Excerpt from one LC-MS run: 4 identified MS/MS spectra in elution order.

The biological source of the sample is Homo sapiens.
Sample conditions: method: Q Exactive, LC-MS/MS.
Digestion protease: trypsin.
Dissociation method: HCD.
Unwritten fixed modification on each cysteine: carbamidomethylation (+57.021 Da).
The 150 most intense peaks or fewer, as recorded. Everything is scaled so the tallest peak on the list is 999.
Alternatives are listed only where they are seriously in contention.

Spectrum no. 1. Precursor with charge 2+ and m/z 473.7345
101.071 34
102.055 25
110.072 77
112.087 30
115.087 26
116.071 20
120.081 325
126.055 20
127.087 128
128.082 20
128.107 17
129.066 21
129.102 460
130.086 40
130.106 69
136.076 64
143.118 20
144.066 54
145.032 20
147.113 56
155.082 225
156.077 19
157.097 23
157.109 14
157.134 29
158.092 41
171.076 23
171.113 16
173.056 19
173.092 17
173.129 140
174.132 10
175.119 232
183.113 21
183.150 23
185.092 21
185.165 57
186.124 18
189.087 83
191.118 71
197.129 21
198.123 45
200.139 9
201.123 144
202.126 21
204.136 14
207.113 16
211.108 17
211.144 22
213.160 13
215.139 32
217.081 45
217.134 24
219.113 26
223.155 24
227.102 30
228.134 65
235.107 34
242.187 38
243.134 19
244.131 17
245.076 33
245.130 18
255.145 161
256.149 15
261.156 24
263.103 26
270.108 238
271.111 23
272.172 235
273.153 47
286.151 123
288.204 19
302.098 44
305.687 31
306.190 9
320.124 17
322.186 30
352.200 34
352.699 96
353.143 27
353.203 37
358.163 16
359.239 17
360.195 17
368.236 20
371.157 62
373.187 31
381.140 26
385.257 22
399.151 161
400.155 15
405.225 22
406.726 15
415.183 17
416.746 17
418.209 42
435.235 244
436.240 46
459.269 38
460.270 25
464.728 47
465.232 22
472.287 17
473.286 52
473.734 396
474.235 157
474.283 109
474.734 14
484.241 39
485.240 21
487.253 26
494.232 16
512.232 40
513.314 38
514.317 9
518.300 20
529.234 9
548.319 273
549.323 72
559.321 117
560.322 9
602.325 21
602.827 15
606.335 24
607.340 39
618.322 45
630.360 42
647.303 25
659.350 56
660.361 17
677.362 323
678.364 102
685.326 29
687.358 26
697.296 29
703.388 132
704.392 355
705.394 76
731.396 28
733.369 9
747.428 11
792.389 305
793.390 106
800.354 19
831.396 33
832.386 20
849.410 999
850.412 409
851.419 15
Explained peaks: 175.119 [y1+ +R], 272.172 [y2+ +P], 435.235 [y3+ +Y], 548.319 [y4+ +I], 677.362 [y5+ +E], 792.389 [y6+ +D], 849.410 [y7+ +G], 155.082 [b2+ +PG], 270.108 [b3+ +D], 399.151 [b4+ +E], 512.232 [b5+ +I], 157.109 [y1-H2O+], 158.092 [y1-NH3+], 255.145 [y2-NH3+], 418.209 [y3-NH3+], 659.350 [y5-H2O+], 831.396 [y7-H2O+], 832.386 [y7-NH3+], 381.140 [b4-H2O+], 127.087 [a2+], 371.157 [a4+], 484.241 [a5+], 464.728 [parent-H2O++], 473.734 [parent++], 173.056 [internal GD], 215.139 [internal EI-CO], 217.081 [internal DE-CO], 243.134 [internal EI], 245.076 [internal DE], 302.098 [internal GDE], 358.163 [internal DEI], 415.183 [internal GDEI], 102.055 [imm. E], 112.087 [imm. R-NH3], 136.076 [imm. Y], 256.149 [y2-NH3+ iso1], 271.111 [b3+ iso1], 400.155 [b4+ iso1], 436.240 [y3+ iso1], 465.232 [parent-H2O++ iso1], 474.235 [parent++ iso1], 474.734 [parent++ iso2], 485.240 [a5+ iso1], 549.323 [y4+ iso1], 678.364 [y5+ iso1], 793.390 [y6+ iso1], 850.412 [y7+ iso1], 851.419 [y7+ iso2]
Best match: PGDEIYPR (near certain, 99%)

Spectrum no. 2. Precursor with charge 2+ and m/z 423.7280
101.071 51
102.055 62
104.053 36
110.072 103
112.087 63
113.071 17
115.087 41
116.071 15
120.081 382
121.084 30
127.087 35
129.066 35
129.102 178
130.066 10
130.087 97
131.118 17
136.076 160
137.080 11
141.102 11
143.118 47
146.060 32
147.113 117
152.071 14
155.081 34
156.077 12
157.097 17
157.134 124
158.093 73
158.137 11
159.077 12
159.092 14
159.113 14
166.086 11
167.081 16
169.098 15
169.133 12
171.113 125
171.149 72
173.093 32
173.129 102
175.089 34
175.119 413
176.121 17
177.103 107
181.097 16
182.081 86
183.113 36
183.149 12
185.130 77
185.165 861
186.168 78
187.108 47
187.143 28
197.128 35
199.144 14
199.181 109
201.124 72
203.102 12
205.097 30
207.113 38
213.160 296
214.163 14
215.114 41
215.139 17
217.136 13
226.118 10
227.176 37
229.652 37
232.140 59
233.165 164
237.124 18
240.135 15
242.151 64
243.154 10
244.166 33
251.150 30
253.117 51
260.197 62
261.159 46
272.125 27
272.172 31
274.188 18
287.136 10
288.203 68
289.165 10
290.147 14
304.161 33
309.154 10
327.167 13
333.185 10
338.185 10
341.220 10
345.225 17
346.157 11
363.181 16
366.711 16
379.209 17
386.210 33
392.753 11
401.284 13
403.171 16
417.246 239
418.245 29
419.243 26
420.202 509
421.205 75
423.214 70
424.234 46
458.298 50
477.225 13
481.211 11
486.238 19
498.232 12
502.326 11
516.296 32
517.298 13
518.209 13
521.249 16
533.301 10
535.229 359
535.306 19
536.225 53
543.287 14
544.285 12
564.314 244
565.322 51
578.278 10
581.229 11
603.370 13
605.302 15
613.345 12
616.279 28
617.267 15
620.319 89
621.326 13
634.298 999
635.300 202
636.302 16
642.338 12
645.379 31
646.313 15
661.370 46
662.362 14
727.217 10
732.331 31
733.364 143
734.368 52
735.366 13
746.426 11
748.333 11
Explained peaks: 175.119 [y1+ +R], 232.140 [y2+ +G], 363.181 [y3+ +M], 420.202 [y4+ +G], 535.229 [y5+ +D], 634.298 [y6+ +V], 733.364 [y7+ +V], 213.160 [b2+ +LV], 158.093 [y1-NH3+], 215.114 [y2-NH3+], 346.157 [y3-NH3+], 403.171 [y4-NH3+], 617.267 [y6-NH3+], 185.165 [a2+], 171.149 [internal VV-CO], 199.144 [internal VV], 272.125 [internal VDG], 104.053 [imm. M], 112.087 [imm. R-NH3], 176.121 [y1+ iso1], 186.168 [a2+ iso1], 214.163 [b2+ iso1], 421.205 [y4+ iso1], 635.300 [y6+ iso1], 636.302 [y6+ iso2], 734.368 [y7+ iso1], 735.366 [y7+ iso2]
Best match: LVVDGMGR (near certain, 99%)

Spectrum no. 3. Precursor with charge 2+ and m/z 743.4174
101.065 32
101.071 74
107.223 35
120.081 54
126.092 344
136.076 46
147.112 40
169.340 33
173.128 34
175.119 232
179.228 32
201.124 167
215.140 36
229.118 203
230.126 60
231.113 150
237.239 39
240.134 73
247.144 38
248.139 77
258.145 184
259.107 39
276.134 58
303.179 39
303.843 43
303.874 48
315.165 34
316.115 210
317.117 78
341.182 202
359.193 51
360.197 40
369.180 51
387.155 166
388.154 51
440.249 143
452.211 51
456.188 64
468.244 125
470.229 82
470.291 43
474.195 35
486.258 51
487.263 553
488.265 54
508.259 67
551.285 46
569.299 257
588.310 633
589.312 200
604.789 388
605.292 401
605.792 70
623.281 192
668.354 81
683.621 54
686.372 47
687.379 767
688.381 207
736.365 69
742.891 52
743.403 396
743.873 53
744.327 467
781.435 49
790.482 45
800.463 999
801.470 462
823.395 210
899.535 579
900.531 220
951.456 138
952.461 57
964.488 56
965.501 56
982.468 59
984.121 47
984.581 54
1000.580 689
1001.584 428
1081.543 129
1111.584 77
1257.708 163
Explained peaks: 175.119 [y1+ +R], 303.179 [y2+ +Q], 487.263 [y4+ +PS], 588.310 [y5+ +T], 687.379 [y6+ +V], 800.463 [y7+ +I], 899.535 [y8+ +V], 1000.580 [y9+ +T], 1257.708 [y11+ +SK[Acetyl]], 229.118 [b2+ +VE], 486.258 [b4+ +SK[Acetyl]], 686.372 [b6+ +TV], 468.244 [b4-H2O+], 569.299 [b5-H2O+], 201.124 [a2+], 240.134 [internal SK[Acetyl]-H2O], 258.145 [internal SK[Acetyl]], 341.182 [internal SK[Acetyl]T-H2O], 359.193 [internal SK[Acetyl]T], 101.071 [imm. Q], 126.092 [imm. K(ac)-NH3], 488.265 [y4+ iso1], 589.312 [y5+ iso1], 688.381 [y6+ iso1], 801.470 [y7+ iso1], 900.531 [y8+ iso1], 1001.584 [y9+ iso1]
Best match: VESK[Acetyl]TVIVTPSQR (very likely, 95%)

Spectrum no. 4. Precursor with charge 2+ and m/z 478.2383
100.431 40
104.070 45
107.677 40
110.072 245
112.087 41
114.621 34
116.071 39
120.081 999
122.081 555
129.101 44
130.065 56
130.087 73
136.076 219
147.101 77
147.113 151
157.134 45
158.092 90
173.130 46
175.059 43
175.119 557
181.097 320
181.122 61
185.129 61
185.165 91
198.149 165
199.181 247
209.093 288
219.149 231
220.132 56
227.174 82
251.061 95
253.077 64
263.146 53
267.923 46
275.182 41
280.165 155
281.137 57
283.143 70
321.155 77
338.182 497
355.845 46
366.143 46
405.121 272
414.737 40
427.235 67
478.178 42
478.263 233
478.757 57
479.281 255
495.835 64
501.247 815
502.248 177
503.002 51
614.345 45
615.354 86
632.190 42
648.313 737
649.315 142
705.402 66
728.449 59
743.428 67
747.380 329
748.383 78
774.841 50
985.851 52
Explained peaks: 175.119 [y1+ +R], 338.182 [y2+ +Y], 501.247 [y3+ +Y], 648.313 [y4+ +F], 747.380 [y5+ +V], 209.093 [b2+ +[Gln->pyro-Glu]-QP], 158.092 [y1-NH3+], 321.155 [y2-NH3+], 181.097 [a2+], 280.165 [a3+], 112.087 [imm. R-NH3], 120.081 [imm. F], 136.076 [imm. Y], 502.248 [y3+ iso1], 649.315 [y4+ iso1], 748.383 [y5+ iso1]
Best match: [Gln->pyro-Glu]-QPVFYYR (near certain, 99%)